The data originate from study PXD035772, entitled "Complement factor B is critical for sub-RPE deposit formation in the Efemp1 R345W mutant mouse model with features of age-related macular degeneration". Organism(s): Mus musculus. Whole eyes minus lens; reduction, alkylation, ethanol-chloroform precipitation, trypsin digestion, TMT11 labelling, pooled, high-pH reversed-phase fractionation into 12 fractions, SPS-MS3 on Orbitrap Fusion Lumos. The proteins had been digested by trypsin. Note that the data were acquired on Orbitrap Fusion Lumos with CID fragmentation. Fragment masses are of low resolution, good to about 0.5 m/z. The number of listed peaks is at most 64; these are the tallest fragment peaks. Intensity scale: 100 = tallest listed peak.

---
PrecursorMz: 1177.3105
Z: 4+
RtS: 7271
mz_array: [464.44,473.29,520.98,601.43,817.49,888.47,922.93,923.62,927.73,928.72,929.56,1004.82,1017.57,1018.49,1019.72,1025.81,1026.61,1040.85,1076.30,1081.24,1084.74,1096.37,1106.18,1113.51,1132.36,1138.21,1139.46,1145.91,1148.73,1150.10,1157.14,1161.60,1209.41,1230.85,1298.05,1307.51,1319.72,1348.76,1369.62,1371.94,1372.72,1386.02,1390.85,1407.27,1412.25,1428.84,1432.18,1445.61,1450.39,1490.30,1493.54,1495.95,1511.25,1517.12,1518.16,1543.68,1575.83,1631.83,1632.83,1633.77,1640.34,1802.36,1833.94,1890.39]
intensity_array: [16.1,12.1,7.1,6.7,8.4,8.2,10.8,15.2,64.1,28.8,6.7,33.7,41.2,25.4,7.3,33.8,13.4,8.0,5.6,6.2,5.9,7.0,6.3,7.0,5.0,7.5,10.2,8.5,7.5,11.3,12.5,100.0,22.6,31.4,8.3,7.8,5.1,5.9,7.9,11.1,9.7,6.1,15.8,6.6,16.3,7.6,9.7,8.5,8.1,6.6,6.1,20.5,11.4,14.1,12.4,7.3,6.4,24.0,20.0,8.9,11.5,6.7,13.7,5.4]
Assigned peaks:
mz,ion
464.44,y4++
473.29,y2
520.98,y5++
601.43,b3
817.49,b5
888.47,b6
922.93,b17++ or y19+++
927.73,y4
928.72,y4 13C
1017.57,b7
1018.49,b7 13C
1025.81,y22+++
1040.85,y5
1084.74,b20++
1230.85,y30+++
1369.62,y34+++
1371.94,b25++
1407.27,y35+++
1412.25,b35+++
1432.18,y20++
1445.61,b26++
1450.39,y36+++
1511.25,b27++
1575.83,b28++
1631.83,b15
1632.83,b15 13C
1640.34,b29++
1833.94,b32++
1890.39,b33++
Candidate: [+229.1629]-EEISEAEPGGGSSGDGRPPEESTQ[+0.9840]EM[+15.9949]MEEEEEIPK[+229.1629]PK[+229.1629] [tentative]; else [+229.1629]-EEISEAEPGGGSSGDGRPPEESTQEM[+15.9949]MEEEEEIPK[+229.1629]PK[+229.1629] via the M+1 peak [speculative]; else [+229.1629]-EEISEAEPGGGSSGDGRPPEESTQ[+0.9840]EMM[+15.9949]EEEEEIPK[+229.1629]PK[+229.1629] [speculative]
Precursor neutral mass: 4705.213 Da